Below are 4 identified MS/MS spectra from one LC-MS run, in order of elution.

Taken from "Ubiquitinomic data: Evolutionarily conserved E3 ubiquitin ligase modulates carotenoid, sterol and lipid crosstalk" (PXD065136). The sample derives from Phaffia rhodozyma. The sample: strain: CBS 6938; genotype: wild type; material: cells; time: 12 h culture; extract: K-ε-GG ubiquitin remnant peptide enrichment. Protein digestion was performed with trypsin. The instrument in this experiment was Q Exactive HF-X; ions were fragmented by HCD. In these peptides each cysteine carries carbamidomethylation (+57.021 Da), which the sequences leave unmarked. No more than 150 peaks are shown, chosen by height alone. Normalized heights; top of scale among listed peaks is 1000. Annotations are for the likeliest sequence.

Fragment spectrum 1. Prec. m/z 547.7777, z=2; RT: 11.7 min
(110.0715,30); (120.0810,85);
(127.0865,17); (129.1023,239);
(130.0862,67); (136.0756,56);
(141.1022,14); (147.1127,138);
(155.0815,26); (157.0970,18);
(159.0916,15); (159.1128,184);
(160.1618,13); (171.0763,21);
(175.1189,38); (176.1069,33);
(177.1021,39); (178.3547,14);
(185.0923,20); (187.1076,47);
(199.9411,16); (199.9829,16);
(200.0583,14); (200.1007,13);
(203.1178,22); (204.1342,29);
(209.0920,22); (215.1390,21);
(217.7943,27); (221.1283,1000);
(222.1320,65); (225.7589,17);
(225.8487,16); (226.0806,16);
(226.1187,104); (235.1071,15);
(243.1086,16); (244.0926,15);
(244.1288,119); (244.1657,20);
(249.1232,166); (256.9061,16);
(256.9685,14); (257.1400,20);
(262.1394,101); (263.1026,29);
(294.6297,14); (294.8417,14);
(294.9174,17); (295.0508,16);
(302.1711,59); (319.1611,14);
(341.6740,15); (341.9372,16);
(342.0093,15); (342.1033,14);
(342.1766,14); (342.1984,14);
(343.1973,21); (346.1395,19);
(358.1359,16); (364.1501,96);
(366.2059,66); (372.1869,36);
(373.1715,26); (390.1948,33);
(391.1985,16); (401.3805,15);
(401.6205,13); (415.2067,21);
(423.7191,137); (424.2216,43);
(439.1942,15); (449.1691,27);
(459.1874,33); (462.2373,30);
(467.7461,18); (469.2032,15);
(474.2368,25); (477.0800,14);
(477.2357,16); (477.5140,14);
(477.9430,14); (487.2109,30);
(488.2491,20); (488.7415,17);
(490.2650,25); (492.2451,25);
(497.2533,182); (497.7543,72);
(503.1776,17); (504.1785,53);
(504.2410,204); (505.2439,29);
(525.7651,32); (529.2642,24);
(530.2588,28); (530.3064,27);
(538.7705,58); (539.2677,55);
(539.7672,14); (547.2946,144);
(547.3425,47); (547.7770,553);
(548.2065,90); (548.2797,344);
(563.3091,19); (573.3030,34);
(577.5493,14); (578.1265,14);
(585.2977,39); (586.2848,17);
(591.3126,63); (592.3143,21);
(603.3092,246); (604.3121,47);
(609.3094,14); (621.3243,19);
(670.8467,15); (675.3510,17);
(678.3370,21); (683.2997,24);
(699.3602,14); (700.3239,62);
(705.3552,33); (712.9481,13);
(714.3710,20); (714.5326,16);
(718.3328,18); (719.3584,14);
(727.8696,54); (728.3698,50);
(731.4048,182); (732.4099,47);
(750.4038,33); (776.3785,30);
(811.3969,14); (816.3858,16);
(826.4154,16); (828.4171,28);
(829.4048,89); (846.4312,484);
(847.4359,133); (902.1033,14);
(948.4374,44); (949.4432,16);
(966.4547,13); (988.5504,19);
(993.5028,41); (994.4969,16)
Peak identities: 147.1127 (y1+ +K), 262.1394 (y2+ +D), 390.1948 (y3+ +Q), 504.2410 (y4+ +N), 603.3092 (y5+ +V), 731.4048 (y6+ +K), 366.2059 (y6++), 846.4312 (y7+ +D), 423.7191 (y7++), 993.5028 (y8+ +F), 497.2533 (y8++), 249.1232 (b2+ +TF), 364.1501 (b3+ +D), 492.2451 (b4+ +K), 591.3126 (b5+ +V), 705.3552 (b6+ +N), 948.4374 (b8+ +QD), 129.1023 (y1-H2O+), 130.0862 (y1-NH3+), 244.1288 (y2-H2O+), 372.1869 (y3-H2O+), 373.1715 (y3-NH3+), 487.2109 (y4-NH3+), 585.2977 (y5-H2O+), 586.2848 (y5-NH3+), 714.3710 (y6-NH3+), 828.4171 (y7-H2O+), 829.4048 (y7-NH3+), 415.2067 (y7-NH3++), 488.2491 (y8-H2O++), 488.7415 (y8-NH3++), 346.1395 (b3-H2O+), 474.2368 (b4-H2O+), 573.3030 (b5-H2O+), 816.3858 (b7-NH3+), 221.1283 (a2+), 538.7705 (prec-H2O++), 547.7770 (prec++), 235.1071 (int. FD-CO), 243.1086 (int. NQ), 244.0926 (int. QD), 263.1026 (int. FD), 342.1766 (int. VNQ), 343.1973 (int. DKV), 358.1359 (int. NQD), 391.1985 (int. FDK), 490.2650 (int. FDKV), 120.0810 (F immonium), 222.1320 (a2+ M+1), 424.2216 (y7++ M+1), 497.7543 (y8++ M+1), 505.2439 (y4+ M+1), 539.2677 (prec-H2O++ M+1), 539.7672 (prec-H2O++ M+2), 548.2797 (prec++ M+1), 592.3143 (b5+ M+1), 604.3121 (y5+ M+1), 732.4099 (y6+ M+1), 847.4359 (y7+ M+1), 949.4432 (b8+ M+1)
Proposed peptide: TFDKVNQDK
Estimated probability: 0.99
Mods: none; Measured neutral mass: 1093.541 Da

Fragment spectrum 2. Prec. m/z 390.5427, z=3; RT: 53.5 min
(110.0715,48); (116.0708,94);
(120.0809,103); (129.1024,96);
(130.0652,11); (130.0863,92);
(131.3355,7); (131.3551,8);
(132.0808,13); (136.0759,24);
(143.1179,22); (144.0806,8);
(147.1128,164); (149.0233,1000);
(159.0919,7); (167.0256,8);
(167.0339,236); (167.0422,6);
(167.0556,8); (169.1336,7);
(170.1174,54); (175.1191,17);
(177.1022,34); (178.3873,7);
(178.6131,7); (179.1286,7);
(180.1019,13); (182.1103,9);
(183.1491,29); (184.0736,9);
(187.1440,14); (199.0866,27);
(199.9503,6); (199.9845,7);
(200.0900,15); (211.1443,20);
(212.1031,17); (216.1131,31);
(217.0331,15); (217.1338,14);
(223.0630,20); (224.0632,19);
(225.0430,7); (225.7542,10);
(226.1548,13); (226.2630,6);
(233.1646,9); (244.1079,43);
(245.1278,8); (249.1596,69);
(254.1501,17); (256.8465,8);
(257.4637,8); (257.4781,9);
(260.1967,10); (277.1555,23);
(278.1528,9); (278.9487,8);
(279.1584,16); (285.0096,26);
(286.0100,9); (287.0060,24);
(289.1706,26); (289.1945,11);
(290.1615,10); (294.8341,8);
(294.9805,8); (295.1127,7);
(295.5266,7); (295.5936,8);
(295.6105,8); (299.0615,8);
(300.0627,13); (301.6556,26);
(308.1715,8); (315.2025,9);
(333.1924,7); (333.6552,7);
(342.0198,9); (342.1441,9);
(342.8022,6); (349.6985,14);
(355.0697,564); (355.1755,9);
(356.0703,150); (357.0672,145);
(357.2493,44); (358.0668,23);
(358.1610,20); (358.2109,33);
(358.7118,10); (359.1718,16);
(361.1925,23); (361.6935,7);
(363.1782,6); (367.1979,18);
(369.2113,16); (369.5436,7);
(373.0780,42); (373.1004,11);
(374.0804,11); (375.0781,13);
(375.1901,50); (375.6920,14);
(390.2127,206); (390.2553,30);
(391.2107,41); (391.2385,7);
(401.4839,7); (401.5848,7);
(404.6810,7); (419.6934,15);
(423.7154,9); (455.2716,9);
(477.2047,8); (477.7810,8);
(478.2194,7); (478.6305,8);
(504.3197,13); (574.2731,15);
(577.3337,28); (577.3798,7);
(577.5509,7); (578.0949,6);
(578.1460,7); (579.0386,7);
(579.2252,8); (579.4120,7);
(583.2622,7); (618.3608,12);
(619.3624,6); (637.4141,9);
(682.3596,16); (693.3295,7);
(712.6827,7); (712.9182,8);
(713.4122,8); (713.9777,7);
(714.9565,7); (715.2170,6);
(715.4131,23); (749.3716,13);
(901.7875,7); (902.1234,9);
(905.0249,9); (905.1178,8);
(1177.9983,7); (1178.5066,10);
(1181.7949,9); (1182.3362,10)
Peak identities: 147.1128 (y1+ +K), 260.1967 (y2+ +I), 357.2493 (y3+ +P), 179.1286 (y3++), 504.3197 (y4+ +F), 618.3608 (y5+ +N), 715.4131 (y6+ +P), 358.2109 (y6++), 333.6552 (b6++), 129.1024 (y1-H2O+), 130.0863 (y1-NH3+), 349.6985 (y6-NH3++), 254.1501 (b3-CH4SO+), 391.2107 (b4-CH4SO+), 749.3716 (b7-CH4SO+), 369.2113 (prec-CH4SO+++), 110.0715 (H immonium), 120.0809 (F immonium), 358.7118 (y6++ M+1), 369.5436 (prec-CH4SO+++ M+1), 619.3624 (y5+ M+1)
Proposed peptide: M(+15.99)GLHPNFPIK
Estimated probability: 0.90
Mods: oxidation on M1; Measured neutral mass: 1168.606 Da

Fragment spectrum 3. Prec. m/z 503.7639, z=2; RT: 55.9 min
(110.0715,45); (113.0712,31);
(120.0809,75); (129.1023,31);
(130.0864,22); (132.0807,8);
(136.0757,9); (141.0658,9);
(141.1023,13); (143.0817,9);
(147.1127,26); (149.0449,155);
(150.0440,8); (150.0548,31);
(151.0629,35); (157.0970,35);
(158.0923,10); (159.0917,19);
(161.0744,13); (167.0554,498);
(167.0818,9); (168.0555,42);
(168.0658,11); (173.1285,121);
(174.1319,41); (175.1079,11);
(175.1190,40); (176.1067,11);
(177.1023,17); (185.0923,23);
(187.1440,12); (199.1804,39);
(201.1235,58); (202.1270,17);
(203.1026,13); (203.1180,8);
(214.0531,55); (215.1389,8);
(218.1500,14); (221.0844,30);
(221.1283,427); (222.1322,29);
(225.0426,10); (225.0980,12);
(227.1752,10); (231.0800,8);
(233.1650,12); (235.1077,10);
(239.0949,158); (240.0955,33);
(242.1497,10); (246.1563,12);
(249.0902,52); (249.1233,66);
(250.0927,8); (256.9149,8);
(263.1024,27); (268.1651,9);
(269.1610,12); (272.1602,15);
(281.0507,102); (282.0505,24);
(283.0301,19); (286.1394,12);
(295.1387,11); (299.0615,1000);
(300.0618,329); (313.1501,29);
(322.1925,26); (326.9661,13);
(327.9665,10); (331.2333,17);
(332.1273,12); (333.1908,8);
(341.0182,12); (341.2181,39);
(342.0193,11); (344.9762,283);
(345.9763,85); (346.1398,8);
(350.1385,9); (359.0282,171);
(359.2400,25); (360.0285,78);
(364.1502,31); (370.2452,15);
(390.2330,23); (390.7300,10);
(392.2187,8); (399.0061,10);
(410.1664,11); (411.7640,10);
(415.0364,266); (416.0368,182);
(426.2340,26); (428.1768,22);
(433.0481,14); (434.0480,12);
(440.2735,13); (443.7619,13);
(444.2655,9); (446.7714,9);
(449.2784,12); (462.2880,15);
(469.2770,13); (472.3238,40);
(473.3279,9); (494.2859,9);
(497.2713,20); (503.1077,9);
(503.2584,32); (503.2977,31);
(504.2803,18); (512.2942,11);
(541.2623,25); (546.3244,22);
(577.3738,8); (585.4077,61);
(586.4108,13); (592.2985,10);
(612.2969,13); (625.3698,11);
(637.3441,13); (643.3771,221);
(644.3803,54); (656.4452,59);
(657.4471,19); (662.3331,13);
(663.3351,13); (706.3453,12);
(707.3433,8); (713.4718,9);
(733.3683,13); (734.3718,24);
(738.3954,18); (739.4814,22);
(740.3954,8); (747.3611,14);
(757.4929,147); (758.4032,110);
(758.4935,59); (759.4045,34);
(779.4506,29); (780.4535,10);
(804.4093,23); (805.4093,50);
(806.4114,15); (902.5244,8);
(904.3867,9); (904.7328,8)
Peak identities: 147.1127 (y1+ +K), 218.1500 (y2+ +A), 331.2333 (y3+ +L), 546.3244 (y5+ +SQ), 643.3771 (y6+ +P), 322.1925 (y6++), 758.4032 (y7+ +D), 249.1233 (b2+ +TF), 364.1502 (b3+ +D), 129.1023 (y1-H2O+), 130.0864 (y1-NH3+), 201.1235 (y2-NH3+), 625.3698 (y6-H2O+), 740.3954 (y7-H2O+), 346.1398 (b3-H2O+), 221.1283 (a2+), 295.1387 (int. PSQ-H2O), 313.1501 (int. PSQ), 426.2340 (int. PSQL), 428.1768 (int. DPSQ), 497.2713 (int. PSQLA), 120.0809 (F immonium), 202.1270 (y2-NH3+ M+1), 222.1322 (a2+ M+1), 644.3803 (y6+ M+1), 759.4045 (y7+ M+1)
Proposed peptide: TFDPSQLAK
Estimated probability: 0.99
Mods: none; Measured neutral mass: 1005.513 Da

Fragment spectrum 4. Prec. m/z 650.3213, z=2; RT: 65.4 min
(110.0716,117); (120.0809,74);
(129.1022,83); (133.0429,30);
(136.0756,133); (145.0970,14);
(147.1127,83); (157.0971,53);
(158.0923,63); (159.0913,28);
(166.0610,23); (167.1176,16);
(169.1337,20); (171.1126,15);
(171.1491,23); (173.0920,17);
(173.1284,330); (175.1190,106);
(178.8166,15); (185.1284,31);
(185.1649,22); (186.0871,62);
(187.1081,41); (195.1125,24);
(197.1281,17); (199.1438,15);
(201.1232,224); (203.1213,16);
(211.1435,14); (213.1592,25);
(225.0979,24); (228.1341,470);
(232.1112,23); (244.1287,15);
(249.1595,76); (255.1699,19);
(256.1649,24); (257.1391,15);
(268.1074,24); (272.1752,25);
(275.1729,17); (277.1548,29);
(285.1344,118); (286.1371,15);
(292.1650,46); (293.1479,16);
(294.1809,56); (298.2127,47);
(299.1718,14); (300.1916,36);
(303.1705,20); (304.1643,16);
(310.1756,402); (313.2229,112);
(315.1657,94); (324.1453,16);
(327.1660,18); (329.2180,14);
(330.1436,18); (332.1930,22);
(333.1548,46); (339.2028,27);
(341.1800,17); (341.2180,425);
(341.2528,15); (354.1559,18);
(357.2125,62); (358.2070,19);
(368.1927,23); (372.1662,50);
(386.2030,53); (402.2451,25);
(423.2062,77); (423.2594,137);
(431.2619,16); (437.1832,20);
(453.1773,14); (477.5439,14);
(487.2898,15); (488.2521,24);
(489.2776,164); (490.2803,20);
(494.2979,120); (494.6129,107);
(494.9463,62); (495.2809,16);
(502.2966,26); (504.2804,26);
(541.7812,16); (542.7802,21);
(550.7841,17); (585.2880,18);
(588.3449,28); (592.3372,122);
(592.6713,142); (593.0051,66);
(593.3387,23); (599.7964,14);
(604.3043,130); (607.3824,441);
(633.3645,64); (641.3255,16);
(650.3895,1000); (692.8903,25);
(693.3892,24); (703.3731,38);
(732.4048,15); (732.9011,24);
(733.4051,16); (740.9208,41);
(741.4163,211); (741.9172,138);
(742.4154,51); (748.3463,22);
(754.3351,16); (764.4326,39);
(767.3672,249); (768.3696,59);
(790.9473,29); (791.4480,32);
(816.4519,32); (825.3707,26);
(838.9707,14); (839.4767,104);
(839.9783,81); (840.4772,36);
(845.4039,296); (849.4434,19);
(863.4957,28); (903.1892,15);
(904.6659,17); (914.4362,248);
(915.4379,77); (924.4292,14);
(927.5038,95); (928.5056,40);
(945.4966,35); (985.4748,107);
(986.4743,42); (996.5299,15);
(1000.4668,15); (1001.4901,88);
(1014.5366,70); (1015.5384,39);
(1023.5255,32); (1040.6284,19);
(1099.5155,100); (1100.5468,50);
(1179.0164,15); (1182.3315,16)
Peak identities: 175.1190 (y1+ +R), 402.2451 (y4+ +GAV), 489.2776 (y5+ +S), 604.3043 (y6+ +D), 767.3672 (y7+ +Y), 914.4362 (y8+ +F), 985.4748 (y9+ +A), 1099.5155 (y10+ +N), 201.1232 (b2+ +SL), 315.1657 (b3+ +N), 386.2030 (b4+ +A), 158.0923 (y1-NH3+), 368.1927 (b4-H2O+), 173.1284 (a2+), 358.2070 (a4+), 228.1341 (int. GAV), 299.1718 (int. LNA), 333.1548 (int. NAF), 120.0809 (F immonium), 136.0756 (Y immonium), 490.2803 (y5+ M+1), 768.3696 (y7+ M+1), 915.4379 (y8+ M+1), 986.4743 (y9+ M+1)
Proposed peptide: SLNAFYDSGAVR
Estimated probability: 0.99
Mods: none; Measured neutral mass: 1298.628 Da